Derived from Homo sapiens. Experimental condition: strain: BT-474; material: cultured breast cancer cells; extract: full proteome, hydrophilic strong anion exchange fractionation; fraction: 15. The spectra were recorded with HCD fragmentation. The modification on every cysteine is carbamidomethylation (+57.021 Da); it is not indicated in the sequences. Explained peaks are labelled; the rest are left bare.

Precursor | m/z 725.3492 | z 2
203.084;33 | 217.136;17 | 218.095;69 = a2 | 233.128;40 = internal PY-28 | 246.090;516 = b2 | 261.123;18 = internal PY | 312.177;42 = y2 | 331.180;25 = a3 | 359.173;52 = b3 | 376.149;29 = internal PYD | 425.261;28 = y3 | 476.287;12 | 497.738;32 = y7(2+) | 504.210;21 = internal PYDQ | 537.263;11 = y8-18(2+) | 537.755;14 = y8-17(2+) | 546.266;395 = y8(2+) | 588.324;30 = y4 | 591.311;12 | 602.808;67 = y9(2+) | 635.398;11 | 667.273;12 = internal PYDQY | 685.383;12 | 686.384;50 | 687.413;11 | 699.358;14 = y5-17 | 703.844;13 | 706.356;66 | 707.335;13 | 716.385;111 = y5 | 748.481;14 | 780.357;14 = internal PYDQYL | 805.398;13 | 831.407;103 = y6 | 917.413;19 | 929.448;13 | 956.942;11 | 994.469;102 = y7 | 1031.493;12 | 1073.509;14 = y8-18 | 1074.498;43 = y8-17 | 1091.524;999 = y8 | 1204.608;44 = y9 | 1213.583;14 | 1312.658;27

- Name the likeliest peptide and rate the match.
  #1 [+43.0058]-AMLPYDQYLHR: secure

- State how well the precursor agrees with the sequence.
  A theoretical m/z of 725.3508 puts the error at -2.2 ppm.

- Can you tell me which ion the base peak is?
  That's y8 at m/z 1091.524, in other words the last 8 residues (PYDQYLHR), charge 1+.

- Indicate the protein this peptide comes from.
  Glucose-6-phosphate isomerase (GPI, P06744), residues 337 to 347.

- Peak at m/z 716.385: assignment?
  m/z 716.385, ion y5, the last 5 residues (QYLHR), charge 1+.